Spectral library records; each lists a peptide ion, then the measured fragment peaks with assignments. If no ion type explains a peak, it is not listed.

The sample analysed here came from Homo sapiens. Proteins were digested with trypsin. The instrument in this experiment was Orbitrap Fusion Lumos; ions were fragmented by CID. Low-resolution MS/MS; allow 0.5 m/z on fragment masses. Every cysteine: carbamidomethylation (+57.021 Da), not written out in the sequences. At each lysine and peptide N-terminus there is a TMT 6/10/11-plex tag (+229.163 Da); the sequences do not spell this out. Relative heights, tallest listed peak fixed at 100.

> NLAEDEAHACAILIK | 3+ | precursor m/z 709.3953
BEGIN PEAKS
376.2 <51> (y1)
377.3 <12> (y1 isotope)
489.4 <66> (y2)
490.3 <22> (y2 isotope)
555.5 <75> (b8(2+))
578.1 <16> (y8(2+))
591.0 <66> (b9(2+))
602.4 <68> (y3)
603.4 <35> (y3 isotope)
613.6 <26> (y9(2+))
657.5 <19> (b4)
671.2 <88> (b10(2+))
677.8 <14> (y10(2+))
715.5 <21> (y4)
763.2 <100> (b12(2+))
772.4 <21> (b5)
786.5 <20> (y5)
819.3 <18> (b13(2+))
901.4 <23> (b6)
946.6 <32> (y6)
972.4 <35> (b7)
1017.6 <22> (y7)
END PEAKS
Confidence: very strong

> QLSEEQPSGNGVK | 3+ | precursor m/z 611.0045
BEGIN PEAKS
376.3 <60> (y1)
408.8 <13> (b5(2+))
435.2 <26> (y7-H2O(2+))
444.3 <97> (y7(2+))
471.3 <6> (b2)
472.8 <12> (b6(2+))
475.4 <14> (y2)
508.4 <6> (y8(2+))
512.3 <9> (b7-H2O(2+))
521.3 <5> (b7(2+))
532.4 <23> (y3)
558.4 <7> (b3)
564.9 <8> (b8(2+))
584.4 <8> (b9-H2O(2+))
593.3 <10> (b9(2+))
605.0 <7> (p-H2O(3+))
641.5 <5> (b10-H2O(2+))
646.4 <7> (y4)
650.4 <7> (b10(2+))
678.9 <35> (b11(2+))
687.3 <18> (b4)
703.4 <8> (y5)
719.4 <6> (b12-H2O(2+))
728.5 <48> (b12(2+))
816.4 <11> (b5)
869.5 <6> (y7-H2O)
870.5 <11> (y7-NH3)
887.5 <21> (y7)
944.4 <100> (b6)
945.4 <19> (b6 isotope)
END PEAKS
Confidence: very strong

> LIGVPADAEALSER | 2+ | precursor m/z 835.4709
BEGIN PEAKS
315.2 <8> (a1)
343.3 <18> (b1)
391.2 <5> (y3)
428.4 <3> (a2)
456.3 <18> (b2)
485.2 <4> (a3)
513.3 <38> (b3)
575.3 <16> (y5)
584.4 <18> (a4)
612.4 <61> (b4)
775.4 <53> (y7)
826.5 <6> (p-H2O(2+))
895.5 <38> (b7)
1058.5 <100> (y10)
1059.4 <5> (y10 isotope)
1095.6 <11> (b9)
1157.6 <7> (y11)
1166.6 <5> (b10)
1214.5 <40> (y12)
1279.7 <6> (b11)
1327.7 <32> (y13)
1328.5 <4> (y13 isotope)
1495.8 <8> (b13)
END PEAKS
Confidence: very strong

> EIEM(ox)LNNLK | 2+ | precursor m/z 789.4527
BEGIN PEAKS
376.3 <50> (y1)
489.4 <22> (y2)
601.4 <41> (b3)
780.7 <100> (p-H2O(2+))
975.6 <17> (b6)
1106.6 <41> (y7)
1202.6 <36> (b8)
END PEAKS
Confidence: very strong